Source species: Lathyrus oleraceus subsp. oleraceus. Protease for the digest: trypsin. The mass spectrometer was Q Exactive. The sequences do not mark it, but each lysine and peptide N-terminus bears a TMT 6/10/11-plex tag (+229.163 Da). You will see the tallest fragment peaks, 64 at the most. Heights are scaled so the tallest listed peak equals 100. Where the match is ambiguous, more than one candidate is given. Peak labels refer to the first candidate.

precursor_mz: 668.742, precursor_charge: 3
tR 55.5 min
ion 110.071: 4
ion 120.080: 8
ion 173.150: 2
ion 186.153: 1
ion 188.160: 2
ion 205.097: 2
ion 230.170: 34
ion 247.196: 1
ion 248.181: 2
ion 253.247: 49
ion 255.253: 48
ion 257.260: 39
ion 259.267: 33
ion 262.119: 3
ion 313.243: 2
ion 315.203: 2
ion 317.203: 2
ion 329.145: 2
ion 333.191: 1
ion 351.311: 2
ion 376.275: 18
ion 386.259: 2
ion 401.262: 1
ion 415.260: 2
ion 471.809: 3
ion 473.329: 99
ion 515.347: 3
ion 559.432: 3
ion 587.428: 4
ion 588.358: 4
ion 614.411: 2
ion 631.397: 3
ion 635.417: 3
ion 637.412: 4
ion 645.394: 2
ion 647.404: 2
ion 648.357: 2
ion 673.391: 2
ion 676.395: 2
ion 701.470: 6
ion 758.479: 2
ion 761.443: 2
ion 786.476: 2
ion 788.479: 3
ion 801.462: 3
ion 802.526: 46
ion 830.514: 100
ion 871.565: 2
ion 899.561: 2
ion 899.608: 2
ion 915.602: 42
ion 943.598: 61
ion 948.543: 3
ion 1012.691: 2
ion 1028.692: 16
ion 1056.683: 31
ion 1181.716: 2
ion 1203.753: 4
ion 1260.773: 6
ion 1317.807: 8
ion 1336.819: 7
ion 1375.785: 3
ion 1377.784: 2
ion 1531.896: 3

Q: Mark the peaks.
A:
- y1+, 376.275
- y2+, 473.329
- y3+, 588.358
- y6+, 801.462
- y7+, 948.543
- b1+, 587.428
- b3+, 701.470
- b4+, 830.514
- b5+, 943.598
- b6+, 1056.683
- b7+, 1203.753
- b8+, 1260.773
- b9+, 1317.807
- b11+, 1531.896
- a1+, 559.432
- a5+, 915.602
- a6+, 1028.692
- internal-FG, 205.097
- internal-FGG, 262.119
- internal-GGVD, 329.145
- immonium F, 120.080
- cleaved tag, 230.170

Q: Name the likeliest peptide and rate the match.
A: KGGELIFGGVDPK (confidence 99%)

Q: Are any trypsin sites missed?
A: 1, namely after K1.

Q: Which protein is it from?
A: Aspartic proteinase (KIW84_030721, A0A9D4XQI1, Pisum sativum), residues 236 to 248.